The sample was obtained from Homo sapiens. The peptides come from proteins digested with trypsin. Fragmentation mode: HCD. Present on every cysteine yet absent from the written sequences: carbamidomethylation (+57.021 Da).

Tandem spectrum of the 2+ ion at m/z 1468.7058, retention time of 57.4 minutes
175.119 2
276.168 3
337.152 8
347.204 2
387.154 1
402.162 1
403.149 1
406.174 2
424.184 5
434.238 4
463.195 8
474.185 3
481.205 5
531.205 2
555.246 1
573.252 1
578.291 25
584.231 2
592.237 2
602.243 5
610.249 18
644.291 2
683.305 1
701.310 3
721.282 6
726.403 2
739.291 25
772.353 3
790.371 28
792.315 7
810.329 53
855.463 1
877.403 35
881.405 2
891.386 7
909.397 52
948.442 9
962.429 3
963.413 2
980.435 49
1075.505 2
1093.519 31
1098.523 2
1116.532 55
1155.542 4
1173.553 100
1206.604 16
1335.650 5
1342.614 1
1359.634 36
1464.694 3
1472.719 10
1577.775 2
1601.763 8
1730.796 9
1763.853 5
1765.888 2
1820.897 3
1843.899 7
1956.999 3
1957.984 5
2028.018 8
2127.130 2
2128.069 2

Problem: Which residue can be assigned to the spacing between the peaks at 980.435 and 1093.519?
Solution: Spacing 113.084 -> leucine or isoleucine (L/I), residue mass 113.084.

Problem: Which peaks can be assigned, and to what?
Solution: 175.119 = y1, 276.168 = y2, 347.204 = y3, 434.238 = y4, 578.291 = y6, 790.371 = y8, 877.403 = y9, 948.442 = y10, 1116.532 = y12, 1173.553 = y13, 1359.634 = y14, 1472.719 = y15, 1601.763 = y16, 1730.796 = y17, 1843.899 = y18, 2028.018 = y20, 337.152 = b3, 424.184 = b4, 481.205 = b5, 610.249 = b6, 739.291 = b7, 810.329 = b8, 909.397 = b9, 980.435 = b10, 1093.519 = b11, 1206.604 = b12, 1335.650 = b13, 1464.694 = b14, 1577.775 = b15, 1763.853 = b16, 1098.523 = y12-H2O, 1155.542 = y13-H2O, 1342.614 = y14-NH3, 406.174 = b4-H2O, 463.195 = b5-H2O, 592.237 = b6-H2O, 721.282 = b7-H2O, 792.315 = b8-H2O, 891.386 = b9-H2O, 962.429 = b10-H2O, 963.413 = b10-NH3, 1075.505 = b11-H2O, 881.405 = a9, 387.154 = int. GEEA, 402.162 = int. QSGE, 403.149 = int. SGEE

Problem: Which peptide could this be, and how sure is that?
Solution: [Gln->pyro-Glu]-QPQSGEEAVALLEELWGPAASPDGSSATR
Conf.: high

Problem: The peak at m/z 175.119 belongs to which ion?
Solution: The ion at m/z 175.119 is y1, corresponding to the last residue (R), charge 1+.

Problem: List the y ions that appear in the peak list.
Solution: y1, y2, y3, y4, y6, y8, y9, y10, y12, y13, y14, y15, y16, y17, y18 and y20.

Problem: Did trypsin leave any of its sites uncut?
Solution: Zero missed sites.